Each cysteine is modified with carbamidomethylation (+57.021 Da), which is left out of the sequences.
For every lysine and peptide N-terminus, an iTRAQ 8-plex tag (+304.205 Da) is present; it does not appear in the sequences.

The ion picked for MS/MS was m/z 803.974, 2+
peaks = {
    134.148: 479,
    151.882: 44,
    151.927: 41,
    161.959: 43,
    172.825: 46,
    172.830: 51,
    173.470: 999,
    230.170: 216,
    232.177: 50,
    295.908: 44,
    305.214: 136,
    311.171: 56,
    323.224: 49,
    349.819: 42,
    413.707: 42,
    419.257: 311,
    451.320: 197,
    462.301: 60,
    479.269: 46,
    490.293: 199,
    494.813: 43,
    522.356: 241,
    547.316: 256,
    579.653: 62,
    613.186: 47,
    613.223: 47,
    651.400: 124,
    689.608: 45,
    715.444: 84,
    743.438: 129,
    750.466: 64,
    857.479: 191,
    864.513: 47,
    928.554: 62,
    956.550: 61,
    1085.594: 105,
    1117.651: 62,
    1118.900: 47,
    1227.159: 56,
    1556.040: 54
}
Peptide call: NAGPVNVEAK (prob. 0.99)
Mods: only the fixed ones | Formula: C56[13C]14H119N19[15N]2O21 | Explained intensity: 48% | Backbone bonds with an ion: 8 of 9 | Neutral mass: 1605.933 Da | Residues whose order the peaks leave open: P4-V5
Annotated peaks: 305.214 [intact tag]; 311.171 [PVN internal]; 419.257 [b1]; 451.320 [y1]; 462.301 [a2]; 490.293 [b2]; 522.356 [y2]; 547.316 [b3]; 651.400 [y3]; 715.444 [a5]; 743.438 [b5]; 750.466 [y4]; 857.479 [b6]; 864.513 [y5]; 928.554 [a7]; 956.550 [b7]; 1085.594 [b8]; 1117.651 [y8]

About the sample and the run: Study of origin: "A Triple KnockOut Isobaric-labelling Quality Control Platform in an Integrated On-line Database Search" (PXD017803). Derived from Saccharomyces cerevisiae. Protease for the digest: trypsin. For these spectra the fragmentation method was HCD.